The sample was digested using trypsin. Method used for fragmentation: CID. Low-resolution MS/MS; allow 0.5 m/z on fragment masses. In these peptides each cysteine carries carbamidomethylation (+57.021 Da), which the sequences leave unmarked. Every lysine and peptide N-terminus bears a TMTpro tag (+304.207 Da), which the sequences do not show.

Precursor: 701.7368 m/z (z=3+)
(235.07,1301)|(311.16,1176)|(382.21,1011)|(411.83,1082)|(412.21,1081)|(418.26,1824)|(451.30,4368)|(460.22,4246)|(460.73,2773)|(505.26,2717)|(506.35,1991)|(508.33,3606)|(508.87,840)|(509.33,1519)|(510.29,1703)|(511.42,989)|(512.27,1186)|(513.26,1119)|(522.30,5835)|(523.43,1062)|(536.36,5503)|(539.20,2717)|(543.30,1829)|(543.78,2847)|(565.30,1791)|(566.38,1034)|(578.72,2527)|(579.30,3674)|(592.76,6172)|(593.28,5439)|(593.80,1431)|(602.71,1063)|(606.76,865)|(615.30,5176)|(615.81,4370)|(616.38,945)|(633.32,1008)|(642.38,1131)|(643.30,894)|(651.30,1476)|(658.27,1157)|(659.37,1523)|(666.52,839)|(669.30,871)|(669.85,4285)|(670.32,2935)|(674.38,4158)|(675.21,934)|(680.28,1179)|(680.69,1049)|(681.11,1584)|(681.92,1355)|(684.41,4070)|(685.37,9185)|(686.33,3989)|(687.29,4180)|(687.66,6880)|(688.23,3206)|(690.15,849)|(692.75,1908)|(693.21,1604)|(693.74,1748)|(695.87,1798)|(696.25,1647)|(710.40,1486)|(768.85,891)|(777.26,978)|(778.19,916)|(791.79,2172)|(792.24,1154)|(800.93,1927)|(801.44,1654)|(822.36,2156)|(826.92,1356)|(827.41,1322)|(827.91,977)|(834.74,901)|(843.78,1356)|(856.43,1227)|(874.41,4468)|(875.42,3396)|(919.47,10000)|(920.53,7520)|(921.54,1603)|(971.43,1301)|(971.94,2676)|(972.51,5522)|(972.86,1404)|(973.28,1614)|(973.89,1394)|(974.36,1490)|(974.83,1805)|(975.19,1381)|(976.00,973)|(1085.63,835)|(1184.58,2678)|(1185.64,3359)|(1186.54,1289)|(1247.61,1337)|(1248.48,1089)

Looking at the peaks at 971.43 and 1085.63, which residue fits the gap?
Gap of 114.20 observed, consistent with residue mass 114.04 for asparagine (N).

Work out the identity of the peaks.
451.30 (y1 +K); 522.30 (y2 +A); 685.37 (y3 +Y); 822.36 (y4 +H); 411.83 (y4++); 919.47 (y5 +P); 460.22 (y5++); 510.29 (y6++ +V); 615.30 (y8++ +PN); 651.30 (y9++ +A); 418.26 (b1 +L); 565.30 (b2 +F); 874.41 (b5 +HTA); 971.43 (b6 +P); 1085.63 (b7 +N); 543.78 (b7++); 1184.58 (b8 +V); 592.76 (b8++); 826.92 (b12++); 505.26 (y2-NH3); 684.41 (b3-H2O); 856.43 (b5-H2O); 674.38 (a3); 695.87 (precursor-H2O+++); 523.43 (y2 isotope); 686.33 (y3 isotope); 920.53 (y5 isotope)

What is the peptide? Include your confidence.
{"LFHTAPNVPHYAK": 0.99}

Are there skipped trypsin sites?
There are none.

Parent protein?
Methionine aminopeptidase 1 (METAP1, P53582), residues 299 to 311.